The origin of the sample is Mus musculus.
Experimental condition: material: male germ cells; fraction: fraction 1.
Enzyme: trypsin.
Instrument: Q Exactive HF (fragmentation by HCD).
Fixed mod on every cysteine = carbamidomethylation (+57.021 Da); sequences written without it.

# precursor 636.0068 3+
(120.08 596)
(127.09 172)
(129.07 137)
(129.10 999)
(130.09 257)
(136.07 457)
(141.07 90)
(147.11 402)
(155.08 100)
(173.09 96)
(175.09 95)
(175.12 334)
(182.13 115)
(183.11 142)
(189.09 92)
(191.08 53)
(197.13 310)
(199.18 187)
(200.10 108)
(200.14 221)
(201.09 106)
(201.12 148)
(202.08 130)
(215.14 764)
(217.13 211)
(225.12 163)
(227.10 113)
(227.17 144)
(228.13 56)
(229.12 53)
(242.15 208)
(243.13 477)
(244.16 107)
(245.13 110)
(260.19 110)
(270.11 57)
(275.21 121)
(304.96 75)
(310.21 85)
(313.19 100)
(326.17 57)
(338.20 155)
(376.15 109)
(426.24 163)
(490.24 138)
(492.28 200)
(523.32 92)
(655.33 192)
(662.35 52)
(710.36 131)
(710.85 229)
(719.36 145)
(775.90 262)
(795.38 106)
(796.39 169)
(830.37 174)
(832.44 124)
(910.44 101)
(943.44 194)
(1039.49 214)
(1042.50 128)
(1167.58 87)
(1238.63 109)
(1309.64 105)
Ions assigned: y1 +K at 147.11 | y2 +K at 275.21 | y4 +TF at 523.32 | y7 +EEE at 910.44 | y8 +E at 1039.49 | y9 +K at 1167.58 | y10 +A at 1238.63 | y11 +A at 1309.64 | y11^2 at 655.33 | y12^2 +Q at 719.36 | y13^2 +L at 775.90 | y14^2 +I at 832.44 | b2 +EL at 243.13 | y1-H2O at 129.10 | y1-NH3 at 130.09 | y12-H2O^2 at 710.36 | y12-NH3^2 at 710.85 | b2-H2O at 225.12 | b3-H2O at 338.20 | a2 at 215.14 | int. LI-CO at 199.18 | int. QA at 200.10 | int. AK at 200.14 | int. LI at 227.17 | int. LQ at 242.15 | int. LQA at 313.19 | immonium F at 120.08
Peptide matches:
- ELILQAAKEEEETFKK (prob. 0.99)
Mods: none
Calculated monoisotopic mass: 1905.0095 Da
Error: -5.7 ppm
Bond coverage: 11 of 15
Protein match: Meiosis-specific nuclear structural protein 1 (Mns1, Q61884)
Location: 362-377
Organism: Mus musculus
Residues whose order the peaks leave open: E1-L2, T13-F14